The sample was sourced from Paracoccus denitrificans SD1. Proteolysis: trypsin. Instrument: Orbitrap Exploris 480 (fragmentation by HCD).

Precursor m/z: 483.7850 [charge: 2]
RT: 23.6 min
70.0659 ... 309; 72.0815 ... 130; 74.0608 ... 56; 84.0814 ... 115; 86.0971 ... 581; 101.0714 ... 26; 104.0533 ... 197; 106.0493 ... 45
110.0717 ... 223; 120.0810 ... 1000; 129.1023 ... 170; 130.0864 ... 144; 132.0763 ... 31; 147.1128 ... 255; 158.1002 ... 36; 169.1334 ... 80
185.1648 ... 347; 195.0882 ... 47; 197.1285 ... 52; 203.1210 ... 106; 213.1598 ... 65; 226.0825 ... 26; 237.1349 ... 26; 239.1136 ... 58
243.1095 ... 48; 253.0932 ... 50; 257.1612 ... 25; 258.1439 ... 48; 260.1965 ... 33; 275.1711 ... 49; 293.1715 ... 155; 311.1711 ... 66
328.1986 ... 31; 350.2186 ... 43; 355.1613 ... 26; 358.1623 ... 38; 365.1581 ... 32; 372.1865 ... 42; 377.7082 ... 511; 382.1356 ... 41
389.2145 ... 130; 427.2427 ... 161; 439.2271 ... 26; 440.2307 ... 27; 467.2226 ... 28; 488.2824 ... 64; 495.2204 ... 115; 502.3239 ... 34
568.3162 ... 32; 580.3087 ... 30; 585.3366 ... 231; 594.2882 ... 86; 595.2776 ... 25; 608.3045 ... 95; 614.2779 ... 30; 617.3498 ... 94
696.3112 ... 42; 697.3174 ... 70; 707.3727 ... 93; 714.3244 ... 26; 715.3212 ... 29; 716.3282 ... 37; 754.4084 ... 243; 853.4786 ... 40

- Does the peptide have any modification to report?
  Modifications to report: none.

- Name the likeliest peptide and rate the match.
  IVHDELIK
Reliability: confident

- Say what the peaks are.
  72.0815 = Imm-V, 84.0814 = Imm-K-NH3, 86.0971 = Imm-L/I, 110.0717 = Imm-H, 129.1023 = y(1)-H2O, 130.0864 = y(1)-NH3, 147.1128 = y(1), 185.1648 = a(2), 213.1598 = b(2), 237.1349 = VH internal, 253.0932 = HD internal, 260.1965 = y(2), 350.2186 = b(3), 358.1623 = DEL internal, 377.7082 = y(6)(2+), 382.1356 = HDE internal, 427.2427 = y(7)(2+), 495.2204 = HDEL internal, 502.3239 = y(4), 594.2882 = b(5), 617.3498 = y(5), 707.3727 = b(6), 754.4084 = y(6), 853.4786 = y(7)
Further peaks fit a co-eluting peptide: MVTHGSTFPVNQK/3 at m/z 482.58, with 275.1711 = y(2), 389.2145 = y(3), 488.2824 = y(4), 585.3366 = y(5), 714.3244 = b(7)